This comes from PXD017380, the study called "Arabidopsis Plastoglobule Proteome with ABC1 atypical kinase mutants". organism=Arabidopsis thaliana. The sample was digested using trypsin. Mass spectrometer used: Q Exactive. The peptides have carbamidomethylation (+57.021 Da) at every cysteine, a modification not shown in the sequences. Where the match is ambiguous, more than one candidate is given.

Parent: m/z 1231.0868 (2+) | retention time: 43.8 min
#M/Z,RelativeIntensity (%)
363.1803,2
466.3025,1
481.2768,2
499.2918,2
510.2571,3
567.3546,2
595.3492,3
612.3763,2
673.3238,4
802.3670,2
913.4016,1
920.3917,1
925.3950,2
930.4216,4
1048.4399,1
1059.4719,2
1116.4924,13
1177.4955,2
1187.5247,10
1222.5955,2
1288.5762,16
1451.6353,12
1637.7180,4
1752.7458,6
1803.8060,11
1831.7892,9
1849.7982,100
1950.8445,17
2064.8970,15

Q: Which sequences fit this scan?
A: IGILNTPS(+27.99)WYTAGEQEYFTDK
Probability: 0.90
Lower-ranked matches: -

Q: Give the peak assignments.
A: 510.2571: y4, 595.3492: b6-NH3, 612.3763: b6, 673.3238: y5, 802.3670: y6, 913.4016: y7-NH3, 925.3950: y15 2+, 930.4216: y7, 1059.4719: y8, 1116.4924: y9, 1187.5247: y10, 1288.5762: y11, 1451.6353: y12, 1637.7180: y13, 1752.7458: y14, 1831.7892: y15-H2O, 1849.7982: y15, 1950.8445: y16, 2064.8970: y17

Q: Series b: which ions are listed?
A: b6.